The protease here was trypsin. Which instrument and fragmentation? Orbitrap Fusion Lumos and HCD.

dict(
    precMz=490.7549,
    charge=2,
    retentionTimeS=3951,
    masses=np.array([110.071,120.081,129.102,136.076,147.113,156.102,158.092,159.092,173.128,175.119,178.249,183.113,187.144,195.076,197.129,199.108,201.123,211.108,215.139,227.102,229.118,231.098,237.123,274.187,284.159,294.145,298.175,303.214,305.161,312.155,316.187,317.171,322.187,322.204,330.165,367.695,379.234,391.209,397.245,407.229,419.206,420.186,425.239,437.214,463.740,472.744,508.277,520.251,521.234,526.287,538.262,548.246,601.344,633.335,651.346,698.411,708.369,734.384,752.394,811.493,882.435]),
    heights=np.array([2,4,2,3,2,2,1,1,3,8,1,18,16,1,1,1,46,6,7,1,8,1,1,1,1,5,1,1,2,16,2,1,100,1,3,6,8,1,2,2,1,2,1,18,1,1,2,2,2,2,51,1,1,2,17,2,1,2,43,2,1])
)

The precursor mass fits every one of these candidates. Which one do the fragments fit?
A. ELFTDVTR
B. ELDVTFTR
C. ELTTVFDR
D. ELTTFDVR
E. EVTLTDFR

EVTLTDFR, candidate E.

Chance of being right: 0.99
Assignments: 120.081 -> F immonium, 158.092 -> y1-NH3, 175.119 -> y1, 187.144 -> internal-TL-CO, 197.129 -> internal-TL-H2O, 201.123 -> a2, 211.108 -> b2-H2O, 215.139 -> internal-TL, 229.118 -> b2, 298.175 -> internal-TLT-H2O, 305.161 -> y2-NH3, 312.155 -> b3-H2O, 316.187 -> internal-TLT, 317.171 -> y5-H2O++, 322.187 -> y2, 330.165 -> b3, 367.695 -> y6-H2O++, 419.206 -> y3-H2O, 420.186 -> y3-NH3, 425.239 -> b4-H2O, 437.214 -> y3, 520.251 -> y4-H2O, 521.234 -> y4-NH3, 526.287 -> b5-H2O, 538.262 -> y4, 633.335 -> y5-H2O, 651.346 -> y5, 734.384 -> y6-H2O, 752.394 -> y6